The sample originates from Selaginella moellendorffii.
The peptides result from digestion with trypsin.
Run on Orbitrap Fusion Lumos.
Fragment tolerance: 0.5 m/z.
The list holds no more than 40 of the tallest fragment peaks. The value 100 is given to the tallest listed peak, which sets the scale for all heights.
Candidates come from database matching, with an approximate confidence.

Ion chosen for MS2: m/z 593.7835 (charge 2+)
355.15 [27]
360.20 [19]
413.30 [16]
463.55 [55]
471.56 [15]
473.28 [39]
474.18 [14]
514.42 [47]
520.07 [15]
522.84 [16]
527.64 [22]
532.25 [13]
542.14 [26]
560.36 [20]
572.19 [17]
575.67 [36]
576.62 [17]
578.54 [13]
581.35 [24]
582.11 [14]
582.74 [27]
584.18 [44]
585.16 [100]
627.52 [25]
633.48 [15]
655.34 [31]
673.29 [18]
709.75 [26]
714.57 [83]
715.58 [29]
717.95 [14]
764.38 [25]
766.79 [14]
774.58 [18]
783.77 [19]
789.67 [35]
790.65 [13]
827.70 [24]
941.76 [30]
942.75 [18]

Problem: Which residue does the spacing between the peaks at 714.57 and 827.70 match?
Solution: The residue mass of leucine or isoleucine (L/I) is 113.08, which matches the gap of 113.13.

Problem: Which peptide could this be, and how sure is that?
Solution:
1) DDELSITVTGH (confidence 0.99)

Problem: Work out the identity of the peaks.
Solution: b3 = 360.20; y4 = 413.30; b4 = 473.28; b4 iso1 = 474.18; y5 = 514.42; b5 = 560.36; parent-H2O++ = 585.16; y6 = 627.52; b6-H2O = 655.34; b6 = 673.29; y7 = 714.57; y7 iso1 = 715.58; b7 = 774.58; y8 = 827.70

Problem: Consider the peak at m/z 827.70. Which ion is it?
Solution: At m/z 827.70: y8, corresponding to the last 8 residues (LSITVTGH), charge 1+.

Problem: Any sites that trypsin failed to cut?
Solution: Zero missed sites.